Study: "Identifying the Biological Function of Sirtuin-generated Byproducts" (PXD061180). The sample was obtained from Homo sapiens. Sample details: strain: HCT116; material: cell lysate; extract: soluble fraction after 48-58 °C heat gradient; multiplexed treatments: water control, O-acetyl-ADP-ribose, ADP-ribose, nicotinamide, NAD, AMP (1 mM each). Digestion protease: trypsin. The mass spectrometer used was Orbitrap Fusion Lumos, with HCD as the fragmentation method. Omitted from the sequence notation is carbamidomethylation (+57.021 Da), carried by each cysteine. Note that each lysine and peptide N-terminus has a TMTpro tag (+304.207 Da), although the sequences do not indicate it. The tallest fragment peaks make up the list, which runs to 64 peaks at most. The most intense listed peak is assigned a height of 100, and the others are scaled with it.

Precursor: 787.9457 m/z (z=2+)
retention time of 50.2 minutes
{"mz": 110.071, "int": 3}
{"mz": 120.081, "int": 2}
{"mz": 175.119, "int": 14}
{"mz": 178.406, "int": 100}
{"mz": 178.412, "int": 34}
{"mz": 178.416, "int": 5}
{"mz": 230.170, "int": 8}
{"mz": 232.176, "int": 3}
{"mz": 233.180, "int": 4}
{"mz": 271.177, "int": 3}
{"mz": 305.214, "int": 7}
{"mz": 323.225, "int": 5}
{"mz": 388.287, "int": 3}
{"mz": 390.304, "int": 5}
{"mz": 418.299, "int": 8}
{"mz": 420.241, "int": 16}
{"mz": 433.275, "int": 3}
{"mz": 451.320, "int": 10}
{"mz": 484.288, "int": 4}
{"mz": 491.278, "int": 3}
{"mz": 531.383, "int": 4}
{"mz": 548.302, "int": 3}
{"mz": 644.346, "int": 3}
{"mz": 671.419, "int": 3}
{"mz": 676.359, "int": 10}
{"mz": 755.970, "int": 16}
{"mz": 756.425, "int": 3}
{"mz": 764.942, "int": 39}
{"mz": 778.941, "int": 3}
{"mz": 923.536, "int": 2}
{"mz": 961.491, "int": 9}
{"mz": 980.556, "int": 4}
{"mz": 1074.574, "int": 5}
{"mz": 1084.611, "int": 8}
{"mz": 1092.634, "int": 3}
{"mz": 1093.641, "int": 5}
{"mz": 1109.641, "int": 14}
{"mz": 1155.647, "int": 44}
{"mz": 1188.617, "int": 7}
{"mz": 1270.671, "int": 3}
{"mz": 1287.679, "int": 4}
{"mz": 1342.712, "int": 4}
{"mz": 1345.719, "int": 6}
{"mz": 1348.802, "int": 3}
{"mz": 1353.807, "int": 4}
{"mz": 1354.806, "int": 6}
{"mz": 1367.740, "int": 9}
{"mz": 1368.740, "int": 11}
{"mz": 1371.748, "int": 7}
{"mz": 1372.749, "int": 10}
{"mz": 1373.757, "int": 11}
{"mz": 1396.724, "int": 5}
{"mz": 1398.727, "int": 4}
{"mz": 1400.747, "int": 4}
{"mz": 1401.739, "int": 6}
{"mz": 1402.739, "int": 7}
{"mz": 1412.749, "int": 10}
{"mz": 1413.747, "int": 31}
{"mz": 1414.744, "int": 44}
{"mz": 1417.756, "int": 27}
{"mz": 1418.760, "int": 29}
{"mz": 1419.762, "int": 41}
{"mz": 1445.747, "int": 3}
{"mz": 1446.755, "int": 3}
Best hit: DAGQIS[Formyl]GLNVLR
Match probability: 0.90
Other contenders: none
Mods: formylation on S6 | Chemical formula: C61[13C]7H116N18[15N]2O22 | Precursor mass error: +1.3 ppm | Bond coverage: 10 of 11 | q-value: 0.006 | Protein match: Stress-70 protein, mitochondrial (HSPA9, P38646) | Location: 207-218 | Precursor neutral mass: 1573.877 Da | Order taken from the database: I5-S6
Peak identities: y11 1155.647; b1 420.241; y1 175.119; b4 676.359; b7 961.491; y10 1084.611; b9 1188.617; whole tag 305.214; b8 1074.574; y4-NH3 484.288; b10 1287.679; y2-NH3 271.177; b2 491.278; b3 548.302; y6 671.419; precursor-H2O²⁺ 778.941